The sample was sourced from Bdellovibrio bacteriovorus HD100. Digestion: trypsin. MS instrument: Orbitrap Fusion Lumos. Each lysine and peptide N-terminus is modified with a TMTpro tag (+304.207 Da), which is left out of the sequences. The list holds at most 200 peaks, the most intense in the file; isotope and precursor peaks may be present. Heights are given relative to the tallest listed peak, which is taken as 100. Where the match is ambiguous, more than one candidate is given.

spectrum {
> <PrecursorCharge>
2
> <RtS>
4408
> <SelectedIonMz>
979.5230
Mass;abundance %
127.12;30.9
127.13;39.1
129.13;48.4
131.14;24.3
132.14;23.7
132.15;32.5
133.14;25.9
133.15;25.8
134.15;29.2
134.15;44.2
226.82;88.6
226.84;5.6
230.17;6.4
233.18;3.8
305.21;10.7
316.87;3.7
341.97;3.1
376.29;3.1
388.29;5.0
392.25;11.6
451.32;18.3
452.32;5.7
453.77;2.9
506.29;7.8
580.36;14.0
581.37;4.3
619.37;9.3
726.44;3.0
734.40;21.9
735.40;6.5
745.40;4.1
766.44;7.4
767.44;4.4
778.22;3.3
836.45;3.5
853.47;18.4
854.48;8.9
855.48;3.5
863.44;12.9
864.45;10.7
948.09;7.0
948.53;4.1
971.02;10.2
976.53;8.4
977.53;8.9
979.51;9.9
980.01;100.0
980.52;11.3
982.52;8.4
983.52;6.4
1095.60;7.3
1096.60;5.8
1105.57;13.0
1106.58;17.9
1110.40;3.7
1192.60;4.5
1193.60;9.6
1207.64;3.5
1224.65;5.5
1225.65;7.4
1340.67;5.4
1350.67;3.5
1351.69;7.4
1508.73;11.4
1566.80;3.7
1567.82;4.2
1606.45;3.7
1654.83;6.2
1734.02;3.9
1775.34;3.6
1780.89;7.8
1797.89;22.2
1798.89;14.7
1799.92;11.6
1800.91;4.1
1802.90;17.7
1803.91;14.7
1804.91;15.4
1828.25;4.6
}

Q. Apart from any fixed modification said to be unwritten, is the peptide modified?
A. No modification to report.

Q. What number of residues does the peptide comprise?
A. 11 amino acid residues.

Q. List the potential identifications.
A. SNLDELESWEK - 99%

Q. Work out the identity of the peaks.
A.
127.12  reporter ion
127.13  reporter ion
129.13  reporter ion
131.14  reporter ion
132.14  reporter ion
132.15  reporter ion
133.14  reporter ion
133.15  reporter ion
134.15  reporter ion
134.15  reporter ion
305.21  whole tag
392.25  b1
451.32  y1
452.32  y1+i
506.29  b2
580.36  y2
581.37  y2+i
619.37  b3
734.40  b4
735.40  b4+i
766.44  y3
836.45  y4-NH3
853.47  y4
854.48  y4+i
855.48  y4+2i
863.44  b5
864.45  b5+i
948.53  a6
971.02  p-NH3²⁺
976.53  b6
977.53  b6+i
982.52  y5
983.52  y5+i
1095.60  y6
1096.60  y6+i
1105.57  b7
1106.58  b7+i
1192.60  b8
1224.65  y7
1225.65  y7+i
1566.80  y10
1567.82  y10+i